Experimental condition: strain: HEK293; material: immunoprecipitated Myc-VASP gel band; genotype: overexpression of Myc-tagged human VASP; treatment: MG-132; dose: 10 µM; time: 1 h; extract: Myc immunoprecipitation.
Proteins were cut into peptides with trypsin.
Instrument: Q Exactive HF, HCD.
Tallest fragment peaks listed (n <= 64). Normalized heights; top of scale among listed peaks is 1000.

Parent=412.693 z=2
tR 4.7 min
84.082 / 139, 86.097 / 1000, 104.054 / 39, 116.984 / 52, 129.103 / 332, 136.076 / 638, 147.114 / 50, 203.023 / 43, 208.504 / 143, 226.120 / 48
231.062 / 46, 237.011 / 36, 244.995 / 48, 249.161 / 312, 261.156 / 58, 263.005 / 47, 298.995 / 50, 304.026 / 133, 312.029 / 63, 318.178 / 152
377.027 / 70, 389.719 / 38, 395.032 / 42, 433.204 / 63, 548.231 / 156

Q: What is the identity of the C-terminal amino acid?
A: Residue: lysine (K).

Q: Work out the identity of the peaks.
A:
147.114	y1 +K
261.156	y2 +N
318.178	y3 +G
433.204	y4 +D
548.231	y5 +D
129.103	y1-18
249.161	a2
231.062	internal DD
84.082	immonium K-17
86.097	immonium L/I
136.076	immonium Y

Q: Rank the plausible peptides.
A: LYDDGNK (confidence 99%)

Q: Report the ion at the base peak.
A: The peak at m/z 86.097 is assigned to immonium L/I, which represents the immonium ion of leucine or isoleucine.